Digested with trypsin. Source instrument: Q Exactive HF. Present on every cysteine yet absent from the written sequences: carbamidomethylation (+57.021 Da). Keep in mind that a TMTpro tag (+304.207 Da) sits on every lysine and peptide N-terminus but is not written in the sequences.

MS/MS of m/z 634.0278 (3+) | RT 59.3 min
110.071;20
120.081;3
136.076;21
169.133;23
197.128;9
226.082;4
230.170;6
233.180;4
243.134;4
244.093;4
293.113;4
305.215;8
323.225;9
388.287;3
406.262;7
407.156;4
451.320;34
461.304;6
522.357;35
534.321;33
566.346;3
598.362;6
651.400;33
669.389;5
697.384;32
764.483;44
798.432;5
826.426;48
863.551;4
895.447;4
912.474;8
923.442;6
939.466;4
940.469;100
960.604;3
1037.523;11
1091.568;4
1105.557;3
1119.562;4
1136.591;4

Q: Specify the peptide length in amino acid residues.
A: Peptide length = 11 residues.

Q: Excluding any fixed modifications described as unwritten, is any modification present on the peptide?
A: No, there is none to report.

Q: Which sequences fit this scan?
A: TQYENPVLEAK
Certainty: 0.99
Alternative assignments: none in contention

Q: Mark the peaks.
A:
ion	m/z
b(5)	940.469
b(4)	826.426
y(4)	764.483
y(2)	522.357
y(1)	451.320
y(3)	651.400
b(2)	534.321
b(3)	697.384
internal PV-CO	169.133
imm Y	136.076
b(6)	1037.523
internal PV	197.128
a(5)	912.474
cleaved tag	305.215
b(1)	406.262
b(5)-NH3	923.442
a(4)	798.432
a(3)	669.389
b(7)	1136.591
internal YEN	407.156
internal LE	243.134
internal EN-H2O	226.082
b(7)-NH3	1119.562
internal EN	244.093
y(5)	863.551
internal YE	293.113
y(6)	960.604

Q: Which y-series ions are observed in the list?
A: y1, y2, y3, y4, y5 and y6.

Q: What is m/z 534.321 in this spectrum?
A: The signal at m/z 534.321 corresponds to b(2), namely the first 2 residues (TQ), charge 1+.

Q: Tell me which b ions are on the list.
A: b1, b2, b3, b4, b5, b6 and b7.

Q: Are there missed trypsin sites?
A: No missed cleavages.